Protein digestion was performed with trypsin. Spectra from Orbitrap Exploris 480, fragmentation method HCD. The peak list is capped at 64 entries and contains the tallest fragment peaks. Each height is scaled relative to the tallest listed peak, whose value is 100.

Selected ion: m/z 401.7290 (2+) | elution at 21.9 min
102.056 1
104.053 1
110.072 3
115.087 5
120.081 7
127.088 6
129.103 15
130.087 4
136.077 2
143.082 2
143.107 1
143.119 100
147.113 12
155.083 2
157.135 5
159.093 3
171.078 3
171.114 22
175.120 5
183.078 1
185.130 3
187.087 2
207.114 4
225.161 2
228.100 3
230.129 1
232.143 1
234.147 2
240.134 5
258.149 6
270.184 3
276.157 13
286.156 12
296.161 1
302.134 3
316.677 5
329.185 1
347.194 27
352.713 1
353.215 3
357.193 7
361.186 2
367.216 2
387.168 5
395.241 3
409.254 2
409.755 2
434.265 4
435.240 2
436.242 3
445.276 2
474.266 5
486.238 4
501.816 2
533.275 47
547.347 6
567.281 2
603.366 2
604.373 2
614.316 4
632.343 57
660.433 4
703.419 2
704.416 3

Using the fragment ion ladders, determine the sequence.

Neutral mass 801.443 Da (precursor m/z 401.7290, 2+).

y series, read from the C-terminus, beginning at water plus a proton (19.018):
y1 147.113: +128.095 = K
y2 276.157: +129.044 = E
y3 347.194: +71.037 = A
y4 533.275: +186.081 = W
y5 632.343: +99.068 = V
Step from the last y ion to MH+: 170.11 = possibly A + V, or G + L/I

The b-ion series, read from the N-terminus, with a start of 1.007 (one proton):
b2 171.114: +170.107 = possibly A + V, or G + L/I
b3 270.184: +99.070 = V

Putting the steps together: (170.107 Da)VWAEK. This is not a full sequence.

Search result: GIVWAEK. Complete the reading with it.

GI weighs 170.106, for the gap of 170.107.
Whole peptide: calculated 801.438 Da, measured 801.443.

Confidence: confident, 98%
Fragment annotation: y1 (147.113), y2 (276.157), y3 (347.194), y4 (533.275), y5 (632.343), y5 2+ (316.677), b2 (171.114), b3 (270.184), y1-H2O (129.103), y1-NH3 (130.087), y2-H2O (258.149), y3-H2O (329.185), a2 (143.119), internal VW (286.156), internal VWA (357.193), internal WAE (387.168), internal VWAE (486.238), immonium E (102.056), immonium W (159.093)